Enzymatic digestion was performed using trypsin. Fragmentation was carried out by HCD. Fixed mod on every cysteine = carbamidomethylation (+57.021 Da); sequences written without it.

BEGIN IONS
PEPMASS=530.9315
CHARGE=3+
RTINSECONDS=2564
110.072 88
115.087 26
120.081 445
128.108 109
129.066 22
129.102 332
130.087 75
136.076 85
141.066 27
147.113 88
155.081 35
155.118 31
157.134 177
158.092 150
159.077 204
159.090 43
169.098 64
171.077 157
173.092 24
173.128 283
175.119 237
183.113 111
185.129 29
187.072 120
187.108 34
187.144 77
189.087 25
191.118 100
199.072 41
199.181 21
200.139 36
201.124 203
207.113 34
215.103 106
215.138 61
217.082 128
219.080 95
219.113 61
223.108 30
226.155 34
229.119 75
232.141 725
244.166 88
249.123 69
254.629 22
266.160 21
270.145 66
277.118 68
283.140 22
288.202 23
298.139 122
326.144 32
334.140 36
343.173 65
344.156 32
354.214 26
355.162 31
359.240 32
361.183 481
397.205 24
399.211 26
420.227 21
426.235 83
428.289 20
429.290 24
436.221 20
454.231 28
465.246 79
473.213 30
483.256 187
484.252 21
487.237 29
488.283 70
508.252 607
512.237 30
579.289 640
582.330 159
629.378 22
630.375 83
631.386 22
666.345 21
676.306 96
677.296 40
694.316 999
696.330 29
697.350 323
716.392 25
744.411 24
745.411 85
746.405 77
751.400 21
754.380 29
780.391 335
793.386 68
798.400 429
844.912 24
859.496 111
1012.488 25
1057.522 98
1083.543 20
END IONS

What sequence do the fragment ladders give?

The precursor at m/z 530.9315, charge 3+, has a neutral mass of 1589.773 Da.

Stepping through the y ions from the C-terminus, beginning from water plus a proton (19.018):
y1 175.119: +156.101 = R
y2 232.141: +57.022 = G
y3 361.183: +129.042 = a mass that would fit E
y4 508.252: +147.069 = F
y5 579.289: +71.037 = A
y6 694.316: +115.027 = D
y7 793.386: +99.070 = V
What remains between the final y ion and the whole peptide (MH+)? 797.39 = a gap that this step does not resolve

b series read N-terminus first; origin at a proton (1.007):
b? 354.214: +353.207 = a gap that this step does not resolve
b? 483.256: +129.042 = E
b? 582.330: +99.074 = V
b? 697.350: +115.020 = D
b? 798.400: +101.050 = T
b? 1012.488: +214.088 = a gap that fits D + V (order open)

Together the steps give <gap 353.207>EVDTVDAF<gap 129.042>GR, with each open stretch written as its mass.

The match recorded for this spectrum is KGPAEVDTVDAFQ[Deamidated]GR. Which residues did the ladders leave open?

- KGPA: calculated 353.206, observed 353.207
- Q[Deamidated]: calculated 129.043, observed 129.042
Calculated mass 1589.769 Da; observed 1589.773 Da.

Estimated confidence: almost certain, 99%
Peak labels: [(120.081, "immonium F"), (155.081, "internal-GP"), (158.092, "y1-17"), (159.077, "internal-DA-28"), (169.098, "b2-17"), (173.128, "internal-TV-28"), (175.119, "y1"), (183.113, "internal-TV-18"), (187.072, "internal-DA"), (187.108, "internal-VD-28"), (189.087, "internal-DT-28"), (191.118, "internal-AF-28"), (199.072, "internal-DT-18"), (201.124, "internal-TV"), (215.103, "internal-VD"), (217.082, "internal-DT"), (219.113, "internal-AF"), (229.119, "internal-EV"), (232.141, "y2"), (249.123, "internal-FQ[Deamidated]-28"), (254.629, "y4(2+)"), (277.118, "internal-FQ[Deamidated]"), (298.139, "internal-PAE"), (334.140, "internal-DAF"), (343.173, "y3-18"), (344.156, "y3-17"), (354.214, "b4"), (355.162, "internal-GPAE"), (361.183, "y3"), (397.205, "internal-PAEV"), (465.246, "b5-18"), (483.256, "b5"), (508.252, "y4"), (512.237, "internal-PAEVD"), (579.289, "y5"), (582.330, "b6"), (676.306, "y6-18"), (677.296, "y6-17"), (694.316, "y6"), (697.350, "b7"), (780.391, "b8-18"), (793.386, "y7"), (798.400, "b8"), (1012.488, "b10")]